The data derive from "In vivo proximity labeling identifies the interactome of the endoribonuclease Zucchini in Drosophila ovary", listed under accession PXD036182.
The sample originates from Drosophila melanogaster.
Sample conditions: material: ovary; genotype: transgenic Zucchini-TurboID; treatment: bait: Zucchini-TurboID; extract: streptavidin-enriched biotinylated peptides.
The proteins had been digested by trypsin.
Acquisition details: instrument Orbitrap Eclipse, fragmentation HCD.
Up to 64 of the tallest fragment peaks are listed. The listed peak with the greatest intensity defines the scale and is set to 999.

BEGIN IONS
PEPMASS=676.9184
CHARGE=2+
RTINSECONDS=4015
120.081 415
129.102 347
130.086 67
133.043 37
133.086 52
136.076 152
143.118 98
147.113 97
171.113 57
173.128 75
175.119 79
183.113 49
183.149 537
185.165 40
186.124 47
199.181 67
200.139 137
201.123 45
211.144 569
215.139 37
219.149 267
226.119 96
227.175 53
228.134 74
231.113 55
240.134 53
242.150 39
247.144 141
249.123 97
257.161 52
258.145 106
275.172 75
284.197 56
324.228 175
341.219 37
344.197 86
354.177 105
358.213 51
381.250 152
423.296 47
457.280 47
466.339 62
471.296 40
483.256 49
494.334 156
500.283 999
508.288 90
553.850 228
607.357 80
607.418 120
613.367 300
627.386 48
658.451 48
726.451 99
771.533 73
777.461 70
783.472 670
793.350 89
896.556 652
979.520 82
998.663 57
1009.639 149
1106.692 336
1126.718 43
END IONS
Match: VFPLLGILPQQK
Confidence: 0.99
Modified residues: none
Monoisotopic mass: 1351.8228 Da
Precursor mass error: -0.4 ppm
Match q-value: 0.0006
Protein match: Elongation factor 1-gamma (eEF1gamma, Q9NJH0)
Position in protein: 112-123
Taxon: Drosophila melanogaster
Annotated peaks:
147.113 y1
275.172 y2
500.283 y4
613.367 y5
726.451 y6
783.472 y7
896.556 y8
1009.639 y9
1106.692 y10
553.850 y10++
247.144 b2
344.197 b3
457.280 b4
627.386 b6
129.102 y1-H2O
130.086 y1-NH3
257.161 y2-H2O
258.145 y2-NH3
483.256 y4-NH3
219.149 a2
143.118 internal LG-CO
171.113 internal LG
183.149 internal PL-CO
199.181 internal LL-CO
211.144 internal PL
226.119 internal PQ
227.175 internal LL
284.197 internal LLG
324.228 internal PLL
354.177 internal PQQ
358.213 internal FPL
381.250 internal PLLG
471.296 internal FPLL
494.334 internal PLLGI
607.418 internal PLLGIL
120.081 immonium F